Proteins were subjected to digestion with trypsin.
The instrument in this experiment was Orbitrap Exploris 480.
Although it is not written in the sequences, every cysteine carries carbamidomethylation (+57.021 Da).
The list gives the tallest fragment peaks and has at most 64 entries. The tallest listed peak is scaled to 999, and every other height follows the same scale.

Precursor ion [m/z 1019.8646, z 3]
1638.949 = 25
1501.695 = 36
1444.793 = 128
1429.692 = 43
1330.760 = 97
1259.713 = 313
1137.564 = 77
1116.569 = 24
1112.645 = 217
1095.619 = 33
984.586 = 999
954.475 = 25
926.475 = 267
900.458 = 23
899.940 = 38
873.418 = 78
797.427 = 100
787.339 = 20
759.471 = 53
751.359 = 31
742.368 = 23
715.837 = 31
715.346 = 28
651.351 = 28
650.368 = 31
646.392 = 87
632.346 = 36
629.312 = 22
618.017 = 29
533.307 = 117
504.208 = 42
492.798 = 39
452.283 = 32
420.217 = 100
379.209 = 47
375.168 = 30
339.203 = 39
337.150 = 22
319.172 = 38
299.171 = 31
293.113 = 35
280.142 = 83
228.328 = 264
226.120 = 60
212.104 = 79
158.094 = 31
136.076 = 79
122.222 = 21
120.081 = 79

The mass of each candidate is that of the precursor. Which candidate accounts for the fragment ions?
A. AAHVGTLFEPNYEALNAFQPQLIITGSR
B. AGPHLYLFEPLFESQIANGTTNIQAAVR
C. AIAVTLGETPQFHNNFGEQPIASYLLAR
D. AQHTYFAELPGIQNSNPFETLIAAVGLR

A; AAHVGTLFEPNYEALNAFQPQLIITGSR. b and y ions matched in the spectrum: 20 for A, 1 for B, 0 for C and 0 for D.

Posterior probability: 0.99
Assignments:
984.586	y9
1259.713	y11
926.475	b9
1112.645	y10
1444.793	y13
533.307	y5
420.217	y4
797.427	b8
1330.760	y12
646.392	y6
280.142	b3
212.104	PN internal
136.076	immonium Y
120.081	immonium F
1137.564	b11
226.120	QP internal
759.471	y7
379.209	b4
1429.692	b13
504.208	EPNY internal
492.798	y9^2
339.203	PQL internal
319.172	y3
899.940	b17^2
632.346	b7-H2O
293.113	YE internal
1095.619	y10-NH3
650.368	b7
158.094	y1-NH3
299.171	ALN internal
375.168	PNY internal
715.346	b13^2